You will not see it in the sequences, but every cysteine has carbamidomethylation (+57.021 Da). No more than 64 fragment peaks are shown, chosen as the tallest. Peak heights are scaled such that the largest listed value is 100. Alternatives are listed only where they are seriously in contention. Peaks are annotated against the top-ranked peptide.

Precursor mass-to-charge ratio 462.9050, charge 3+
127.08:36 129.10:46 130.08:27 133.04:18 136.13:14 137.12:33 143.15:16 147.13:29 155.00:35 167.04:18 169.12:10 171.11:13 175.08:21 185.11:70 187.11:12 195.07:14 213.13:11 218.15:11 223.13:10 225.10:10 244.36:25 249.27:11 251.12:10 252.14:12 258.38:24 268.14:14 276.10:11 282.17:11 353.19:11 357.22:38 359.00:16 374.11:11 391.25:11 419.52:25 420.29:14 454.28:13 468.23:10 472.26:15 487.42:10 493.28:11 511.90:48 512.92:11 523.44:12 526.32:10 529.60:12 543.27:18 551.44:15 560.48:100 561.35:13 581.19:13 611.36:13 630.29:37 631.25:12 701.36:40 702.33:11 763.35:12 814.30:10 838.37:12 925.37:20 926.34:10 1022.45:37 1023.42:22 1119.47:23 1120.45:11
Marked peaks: [(185.11, "y1 +R(+10)"), (357.22, "y3 +AT"), (472.26, "y4 +D"), (543.27, "y5 +A"), (630.29, "y6 +S"), (701.36, "y7 +A"), (838.37, "y8 +H"), (925.37, "y9 +S"), (1022.45, "y10 +P"), (511.90, "y10(2+)"), (1119.47, "y11 +P"), (560.48, "y11(2+)"), (374.11, "y11(3+)"), (171.11, "b2 +LG"), (268.14, "b3 +P"), (143.15, "a2"), (454.28, "y9-H2O(2+) or y4-H2O"), (551.44, "b12(2+) or y11-H2O(2+)"), (631.25, "y6+i"), (702.33, "y7+i"), (926.34, "y9+i"), (1023.42, "y10+i"), (1120.45, "y11+i")]
ID: LGPPPSHASADATR(+10)
Reliability: very high
Also possible: n/a
Modified residues: a heavy SILAC label on R14; Elemental formula: C52[13C]6H93N15[15N]4O20; Explained intensity: 47%; Backbone bonds with an ion: 11 of 13; Protein: PWWP domain-containing DNA repair factor 3A (PWWP3A, Q2TAK8); Position in protein: 345-358

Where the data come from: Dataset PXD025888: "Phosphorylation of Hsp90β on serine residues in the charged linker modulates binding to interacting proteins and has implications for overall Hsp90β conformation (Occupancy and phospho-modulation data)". The sample was prepared from Homo sapiens. The instrument used was Orbitrap Fusion. MS2 resolution: low (0.5 m/z tolerance).